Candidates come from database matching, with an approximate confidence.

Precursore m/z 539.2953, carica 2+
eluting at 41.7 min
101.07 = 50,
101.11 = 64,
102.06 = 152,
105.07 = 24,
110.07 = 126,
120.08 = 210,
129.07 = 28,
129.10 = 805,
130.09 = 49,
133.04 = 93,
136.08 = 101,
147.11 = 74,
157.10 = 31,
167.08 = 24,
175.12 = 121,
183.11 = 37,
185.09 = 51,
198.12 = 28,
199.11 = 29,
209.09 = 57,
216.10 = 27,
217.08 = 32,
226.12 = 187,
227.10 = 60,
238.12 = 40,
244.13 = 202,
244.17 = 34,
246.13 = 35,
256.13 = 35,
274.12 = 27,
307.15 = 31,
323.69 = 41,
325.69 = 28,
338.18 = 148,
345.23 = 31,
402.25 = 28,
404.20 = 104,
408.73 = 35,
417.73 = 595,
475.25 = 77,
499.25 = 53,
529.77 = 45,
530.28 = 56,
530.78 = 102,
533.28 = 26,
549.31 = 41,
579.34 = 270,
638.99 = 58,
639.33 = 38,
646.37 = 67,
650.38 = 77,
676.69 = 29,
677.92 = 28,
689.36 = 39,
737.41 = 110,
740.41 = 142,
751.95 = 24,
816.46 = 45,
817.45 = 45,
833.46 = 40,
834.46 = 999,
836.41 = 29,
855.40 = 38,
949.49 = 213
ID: KDPSAPHGLR [0.99]
Modified residues: none
Elemental formula: C46H76N16O14
Calculated mass: 1076.5727 Da
Error: +3.1 ppm
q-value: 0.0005
Neutral mass: 1076.576 Da
Ion assignments: 175.12 y1, 345.23 y3, 579.34 y5, 650.38 y6, 325.69 y6(2+), 737.41 y7, 834.46 y8, 417.73 y8(2+), 949.49 y9, 475.25 y9(2+), 244.13 b2, 499.25 b5, 816.46 y8-H2O, 408.73 y8-H2O(2+), 226.12 b2-H2O, 227.10 b2-NH3, 101.11 a1, 530.78 parent-NH3(2+), 157.10 internal PS-CO, 167.08 internal PS-H2O, 185.09 internal PS, 238.12 internal PSA-H2O, 256.13 internal PSA, 110.07 imm H

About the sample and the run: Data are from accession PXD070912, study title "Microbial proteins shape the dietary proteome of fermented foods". Proteins were cut into peptides with trypsin. Run on Orbitrap Exploris 480, fragmented with HCD.